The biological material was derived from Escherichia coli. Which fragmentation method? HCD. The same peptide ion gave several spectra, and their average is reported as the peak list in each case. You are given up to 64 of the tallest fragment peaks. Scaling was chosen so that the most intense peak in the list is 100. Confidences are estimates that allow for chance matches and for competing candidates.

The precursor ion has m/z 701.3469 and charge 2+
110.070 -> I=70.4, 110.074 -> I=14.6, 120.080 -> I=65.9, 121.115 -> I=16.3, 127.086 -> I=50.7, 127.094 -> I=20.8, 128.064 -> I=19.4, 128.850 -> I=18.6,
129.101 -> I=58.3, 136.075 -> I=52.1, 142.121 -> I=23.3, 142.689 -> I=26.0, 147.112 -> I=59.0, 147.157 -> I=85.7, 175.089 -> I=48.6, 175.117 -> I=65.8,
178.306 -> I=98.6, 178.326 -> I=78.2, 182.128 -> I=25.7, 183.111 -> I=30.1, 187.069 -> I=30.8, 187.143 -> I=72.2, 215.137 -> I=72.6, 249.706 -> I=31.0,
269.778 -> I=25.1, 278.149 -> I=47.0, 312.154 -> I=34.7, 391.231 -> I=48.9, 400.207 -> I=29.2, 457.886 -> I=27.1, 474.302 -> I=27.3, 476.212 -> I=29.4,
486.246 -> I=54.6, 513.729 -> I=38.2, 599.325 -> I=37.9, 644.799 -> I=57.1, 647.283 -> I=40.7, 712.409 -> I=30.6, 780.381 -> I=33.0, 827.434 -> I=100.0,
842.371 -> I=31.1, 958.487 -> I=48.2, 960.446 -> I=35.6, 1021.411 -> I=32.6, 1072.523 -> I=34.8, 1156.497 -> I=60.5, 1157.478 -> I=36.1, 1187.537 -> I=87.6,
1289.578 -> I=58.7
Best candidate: LTDNMDILHAMK
Confidence: 99%
Modified residues: none | Molecular formula: C59H100N16O19S2 | Monoisotopic mass: 1400.6792 Da | Share of listed intensity explained: 39% | Protein match: ATP-dependent zinc metalloprotease FtsH (ftsH, P0AAI3) | Protein positions: 564-575 | Organism: Escherichia coli | Order not fixed by the main ion series: H9-A10
Ion assignments:
mz,ion
110.070,immonium H
129.101,y1-H2O
147.112,y1
187.143,a2
215.137,b2
278.149,y2
312.154,b3-H2O
486.246,y4
599.325,y5
644.799,y11++
712.409,y6
827.434,y7
958.487,y8
1072.523,y9
1187.537,y10